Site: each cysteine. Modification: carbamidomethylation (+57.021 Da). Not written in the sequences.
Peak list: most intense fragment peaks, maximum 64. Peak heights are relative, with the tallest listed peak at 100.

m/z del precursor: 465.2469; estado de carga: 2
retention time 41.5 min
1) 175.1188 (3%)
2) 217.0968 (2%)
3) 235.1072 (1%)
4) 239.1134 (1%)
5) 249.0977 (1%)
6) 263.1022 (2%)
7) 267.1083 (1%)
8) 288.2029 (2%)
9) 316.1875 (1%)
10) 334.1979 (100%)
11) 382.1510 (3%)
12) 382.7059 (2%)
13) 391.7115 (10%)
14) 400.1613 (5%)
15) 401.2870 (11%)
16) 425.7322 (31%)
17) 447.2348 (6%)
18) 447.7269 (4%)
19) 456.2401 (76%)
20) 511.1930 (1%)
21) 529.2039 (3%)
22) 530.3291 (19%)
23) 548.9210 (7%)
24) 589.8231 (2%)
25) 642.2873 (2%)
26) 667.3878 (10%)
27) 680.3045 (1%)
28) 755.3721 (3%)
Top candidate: FDHELIR
Posterior probability: 0.40
Alternatives: FDHLEIR [0.30]
These differ by one swap of neighbours.
Neutral mass: 928.479 Da
Labelled peaks, taking the likeliest candidate: 175.1188 y1+, 235.1072 a2+, 239.1134 int HE-CO, 249.0977 int HE-H2O, 263.1022 b2+, 267.1083 int HE, 288.2029 y2+, 334.1979 y5++, 382.1510 b3-H2O+, 382.7059 y6-H2O++, 391.7115 y6++, 400.1613 b3+, 401.2870 y3+, 456.2401 precursor-H2O++, 511.1930 b4-H2O+, 529.2039 b4+, 530.3291 y4+, 642.2873 b5+, 667.3878 y5+, 755.3721 b6+

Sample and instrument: The sample was sourced from Mus musculus. Recorded for this sample: genotype: humanized sickle cell disease (Townes); material: urinary exosomes. Digestion enzyme: trypsin. MS/MS on LTQ Orbitrap, fragmentation by CID.